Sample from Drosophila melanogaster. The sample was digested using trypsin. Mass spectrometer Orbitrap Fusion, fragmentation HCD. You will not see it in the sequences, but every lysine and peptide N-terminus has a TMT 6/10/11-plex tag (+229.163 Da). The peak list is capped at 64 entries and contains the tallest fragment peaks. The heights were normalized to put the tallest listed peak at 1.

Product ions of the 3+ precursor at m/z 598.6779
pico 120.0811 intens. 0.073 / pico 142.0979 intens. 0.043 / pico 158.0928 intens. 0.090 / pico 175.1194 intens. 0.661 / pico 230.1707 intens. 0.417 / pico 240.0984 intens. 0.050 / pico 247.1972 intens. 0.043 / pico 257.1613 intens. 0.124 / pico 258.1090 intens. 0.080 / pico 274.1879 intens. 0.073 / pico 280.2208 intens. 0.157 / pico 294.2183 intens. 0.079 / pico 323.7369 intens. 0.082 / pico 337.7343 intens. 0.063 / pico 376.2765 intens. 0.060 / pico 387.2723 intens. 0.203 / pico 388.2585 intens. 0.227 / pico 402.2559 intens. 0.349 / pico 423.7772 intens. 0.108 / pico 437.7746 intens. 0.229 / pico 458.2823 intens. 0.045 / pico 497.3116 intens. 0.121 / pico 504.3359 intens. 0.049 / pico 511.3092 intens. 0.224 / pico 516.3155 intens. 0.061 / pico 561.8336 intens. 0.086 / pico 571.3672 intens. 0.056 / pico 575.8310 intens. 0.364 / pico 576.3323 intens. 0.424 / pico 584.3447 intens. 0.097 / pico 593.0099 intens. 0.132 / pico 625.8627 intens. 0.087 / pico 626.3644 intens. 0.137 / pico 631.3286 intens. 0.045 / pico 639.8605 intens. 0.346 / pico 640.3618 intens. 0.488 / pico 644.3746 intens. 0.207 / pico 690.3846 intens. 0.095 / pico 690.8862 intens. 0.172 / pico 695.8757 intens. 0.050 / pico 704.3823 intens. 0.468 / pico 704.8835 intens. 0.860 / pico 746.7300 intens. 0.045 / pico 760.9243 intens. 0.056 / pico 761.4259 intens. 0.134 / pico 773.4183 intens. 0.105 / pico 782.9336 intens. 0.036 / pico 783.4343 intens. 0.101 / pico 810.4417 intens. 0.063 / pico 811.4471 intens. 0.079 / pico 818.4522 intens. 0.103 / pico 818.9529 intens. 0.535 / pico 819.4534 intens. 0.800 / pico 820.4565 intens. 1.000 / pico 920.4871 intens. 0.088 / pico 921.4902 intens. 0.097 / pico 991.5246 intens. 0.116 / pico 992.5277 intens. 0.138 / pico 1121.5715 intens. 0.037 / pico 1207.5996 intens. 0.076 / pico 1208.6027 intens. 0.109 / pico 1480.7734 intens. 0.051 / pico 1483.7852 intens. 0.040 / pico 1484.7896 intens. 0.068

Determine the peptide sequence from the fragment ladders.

The precursor sits at m/z 598.6779 with charge 3+, so the neutral mass is 1793.012 Da.

y series read C-terminus first; origin at water plus a proton (19.018):
y1 175.1194: +156.1016 = R
y2 274.1879: +99.0685 = V
y3 387.2723: +113.0844 = L/I
y4 516.3155: +129.0432 = E
y5 644.3746: +128.0591 = Q
y6 773.4183: +129.0437 = E
y7 920.4871: +147.0688 = F
y8 991.5246: +71.0375 = A
y10 1207.5996: +216.0750 = a gap that could be C + L/I, or D + T, or E + S
Between the last y ion and the whole peptide (MH+): 586.42 = K(+229.16) with the terminal +229.16

Putting the steps together: K(216.0750 Da)AFEQELVR. This is not a full sequence. Leu and Ile weigh the same, so both are written L.

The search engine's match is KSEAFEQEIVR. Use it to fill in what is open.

216.0750: SE, 216.075 by calculation
Calculated mass 1793.009 Da; observed 1793.012 Da.

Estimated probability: 99%
What each peak is:
175.1194,y1
640.3618,b7²⁺ 13C
704.3823,b8²⁺
576.3323,b6²⁺ 13C
230.1707,cleaved tag
575.8310,b6²⁺
402.2559,b3²⁺
639.8605,b7²⁺
437.7746,b4²⁺
511.3092,b5²⁺
644.3746,y5
387.2723,y3
992.5277,y8 13C
626.3644,y5-H2O
257.1613,y2-NH3
991.5246,y8
1208.6027,y10 13C
773.4183,y6
921.4902,y7 13C
158.0928,y1-NH3
920.4871,y7
294.2183,b1²⁺
1207.5996,y10
274.1879,y2
120.0811,imm(F)
337.7343,b2²⁺
516.3155,y4
760.9243,b9²⁺